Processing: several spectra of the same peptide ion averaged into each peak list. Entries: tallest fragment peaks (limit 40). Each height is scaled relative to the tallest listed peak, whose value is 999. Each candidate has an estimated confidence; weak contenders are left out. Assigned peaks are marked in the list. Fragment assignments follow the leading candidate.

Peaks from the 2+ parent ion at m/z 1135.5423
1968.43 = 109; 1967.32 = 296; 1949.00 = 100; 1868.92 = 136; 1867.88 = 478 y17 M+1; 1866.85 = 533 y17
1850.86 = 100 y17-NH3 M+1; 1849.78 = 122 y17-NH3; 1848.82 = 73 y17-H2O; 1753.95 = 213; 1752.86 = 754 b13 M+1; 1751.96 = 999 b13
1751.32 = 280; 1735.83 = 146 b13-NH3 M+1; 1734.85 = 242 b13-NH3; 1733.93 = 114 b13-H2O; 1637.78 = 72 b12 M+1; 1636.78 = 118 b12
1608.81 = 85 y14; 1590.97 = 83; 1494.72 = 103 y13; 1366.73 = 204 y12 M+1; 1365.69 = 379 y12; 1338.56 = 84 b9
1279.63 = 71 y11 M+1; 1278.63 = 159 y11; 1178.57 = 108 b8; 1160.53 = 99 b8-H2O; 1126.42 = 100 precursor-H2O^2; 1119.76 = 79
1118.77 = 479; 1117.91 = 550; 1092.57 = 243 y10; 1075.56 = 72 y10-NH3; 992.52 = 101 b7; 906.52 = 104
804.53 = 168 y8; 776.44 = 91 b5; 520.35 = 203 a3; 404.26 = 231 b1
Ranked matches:
#1 (itraq8)-VGSNNESWC(cam)QGLDGLSSR - 0.99
Modified residues: an iTRAQ 8-plex tag on the N-terminus and carbamidomethylation on C9
Chemical formula: C86[13C]7H148N29[15N]O34S
Bonds covered: 10 of 17
Order not fixed by the main ion series: G2-N4, G11-L12, G14-R18

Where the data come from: Species sampled: Arabidopsis thaliana. Fragmented using CID. Fragment tolerance: 0.5 m/z.